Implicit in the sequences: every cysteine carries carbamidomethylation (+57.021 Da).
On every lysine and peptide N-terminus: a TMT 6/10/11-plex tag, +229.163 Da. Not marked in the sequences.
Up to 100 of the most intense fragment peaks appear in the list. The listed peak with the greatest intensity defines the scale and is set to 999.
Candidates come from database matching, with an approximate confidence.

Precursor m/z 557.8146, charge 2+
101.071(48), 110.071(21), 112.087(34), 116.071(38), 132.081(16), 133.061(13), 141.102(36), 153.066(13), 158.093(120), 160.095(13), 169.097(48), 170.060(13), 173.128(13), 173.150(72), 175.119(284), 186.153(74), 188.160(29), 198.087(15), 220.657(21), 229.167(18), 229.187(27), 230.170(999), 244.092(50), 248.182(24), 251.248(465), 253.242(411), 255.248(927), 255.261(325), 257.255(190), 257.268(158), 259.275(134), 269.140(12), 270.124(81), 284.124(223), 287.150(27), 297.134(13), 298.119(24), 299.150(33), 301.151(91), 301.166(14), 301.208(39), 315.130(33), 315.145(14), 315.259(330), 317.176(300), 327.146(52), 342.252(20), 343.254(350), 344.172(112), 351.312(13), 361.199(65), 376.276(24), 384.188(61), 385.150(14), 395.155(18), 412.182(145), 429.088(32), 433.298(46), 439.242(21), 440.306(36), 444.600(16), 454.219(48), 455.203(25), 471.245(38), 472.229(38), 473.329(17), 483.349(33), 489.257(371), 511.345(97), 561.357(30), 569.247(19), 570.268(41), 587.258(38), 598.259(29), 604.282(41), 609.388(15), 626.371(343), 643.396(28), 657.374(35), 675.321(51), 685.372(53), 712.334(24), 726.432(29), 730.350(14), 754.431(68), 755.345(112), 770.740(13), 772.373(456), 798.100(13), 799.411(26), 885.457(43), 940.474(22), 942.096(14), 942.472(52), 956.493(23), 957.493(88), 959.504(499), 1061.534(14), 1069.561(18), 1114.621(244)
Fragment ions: y1 = 175.119; y2 = 361.199; y3 = 489.257; y4 = 604.282; y5 = 675.321; y6 = 772.373; b1 = 343.254; b2 = 440.306; b3 = 511.345; b4 = 626.371; b5 = 754.431; y1-17 = 158.093; y2-17 = 344.172; y3-18 = 471.245; y3-17 = 472.229; y4-17 = 587.258; y6-17 = 755.345; a1 = 315.259; a3 = 483.349; a5 = 726.432; precursor = 1114.621; int(PAD) = 284.124; int(ADQ) = 315.130; int(PADQ) = 412.182; int(PADQW) = 598.259; immonium Q = 101.071; immonium R-17 = 112.087; whole tag = 230.170
Suggested sequence: LPADQWR
Est. probability: 99%
Other possibilities: none in contention
Theoretical neutral mass: 1113.6134 Da
Intensity explained: 47%
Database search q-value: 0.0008
Residues whose order the peaks leave open: none

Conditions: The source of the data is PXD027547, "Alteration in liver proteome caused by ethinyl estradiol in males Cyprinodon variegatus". The biological source of the sample is Cyprinodon variegatus. The sample: run type: fraction series; material: liver; sex: male; TMT mix: 5 ethinyl estradiol 100 ng/L pools and 5 solvent control (DMSO) pools; time: 7 days exposure. The enzyme used for digestion was trypsin. The experiment used LTQ Orbitrap Elite as its mass spectrometer.